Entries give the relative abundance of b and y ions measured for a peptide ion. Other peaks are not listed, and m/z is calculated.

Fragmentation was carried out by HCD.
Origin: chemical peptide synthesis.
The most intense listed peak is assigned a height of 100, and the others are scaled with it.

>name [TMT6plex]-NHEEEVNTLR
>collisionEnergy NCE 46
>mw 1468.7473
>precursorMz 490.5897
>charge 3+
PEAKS
175.119|40.0 <y1>
241.140|28.0 <b2^2>
288.203|7.0 <y2>
305.661|22.0 <b3^2>
344.213|100.0 <b1>
370.182|13.0 <b4^2>
389.251|8.0 <y3>
434.704|7.0 <b5^2>
481.272|54.0 <b2>
503.294|18.0 <y4>
602.362|12.0 <y5>
610.315|8.0 <b3>
731.405|8.0 <y6>
739.357|5.0 <b4>
860.447|6.0 <y7>
868.400|3.0 <b5>
989.490|1.0 <y8>
//

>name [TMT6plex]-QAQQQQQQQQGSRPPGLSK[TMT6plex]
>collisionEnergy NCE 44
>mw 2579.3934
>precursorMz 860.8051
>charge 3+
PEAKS
358.229|100.0 <b1>
365.737|6.0 <y5^2>
376.276|28.0 <y1>
414.263|11.0 <y6^2>
429.266|60.0 <b2>
463.308|27.0 <y2>
557.324|55.0 <b3>
576.392|7.0 <y3>
633.413|21.0 <y4>
685.383|37.0 <b4>
692.399|3.0 <y11^2>
730.466|46.0 <y5>
813.442|28.0 <b5>
827.519|78.0 <y6>
941.500|15.0 <b6>
1069.559|10.0 <b7>
1112.093|3.0 <y18^2>
1127.673|8.0 <y9>
1197.617|5.0 <b8>
1383.791|4.0 <y11>
1511.849|6.0 <y12>
1639.908|4.0 <y13>
//

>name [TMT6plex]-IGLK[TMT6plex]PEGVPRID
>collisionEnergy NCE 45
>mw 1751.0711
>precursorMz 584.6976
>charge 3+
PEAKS
134.045|3.0 <y1>
247.129|7.0 <y2>
343.254|38.0 <b1>
400.276|40.0 <b2>
403.230|3.0 <y3>
435.812|73.0 <b4^2>
500.283|34.0 <y4>
513.360|32.0 <b3>
548.860|42.0 <b6^2>
577.371|100.0 <b7^2>
599.351|4.0 <y5>
620.367|5.0 <y9^2>
626.905|33.0 <b8^2>
656.373|50.0 <y6>
675.431|8.0 <b9^2>
676.909|7.0 <y10^2>
705.419|26.0 <y11^2>
785.415|6.0 <y7>
870.618|5.0 <b4>
882.468|55.0 <y8>
//

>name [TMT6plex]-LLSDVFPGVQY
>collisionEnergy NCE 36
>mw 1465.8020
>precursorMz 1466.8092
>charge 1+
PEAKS
310.140|1.0 <y2>
343.254|16.0 <b1>
456.338|10.0 <b2>
543.370|6.0 <b3>
563.282|4.0 <y5>
658.397|100.0 <b4>
757.466|23.0 <b5>
904.534|10.0 <b6>
1058.608|3.0 <b8>
//

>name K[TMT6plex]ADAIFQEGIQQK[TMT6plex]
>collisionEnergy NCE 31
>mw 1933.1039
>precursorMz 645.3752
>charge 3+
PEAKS
308.187|20.0 <b4^2>
364.729|19.0 <b5^2>
376.276|67.0 <y1>
502.292|8.0 <b7^2>
504.334|69.0 <y2>
544.329|25.0 <b3>
566.814|23.0 <b8^2>
595.324|9.0 <b9^2>
615.366|92.0 <b4>
632.393|100.0 <y3>
728.450|95.0 <b5>
745.477|9.0 <y4>
802.498|56.0 <y5>
875.519|43.0 <b6>
931.541|34.0 <y6>
1003.577|16.0 <b7>
1059.600|9.0 <y7>
1132.620|20.0 <b8>
1189.641|6.0 <b9>
//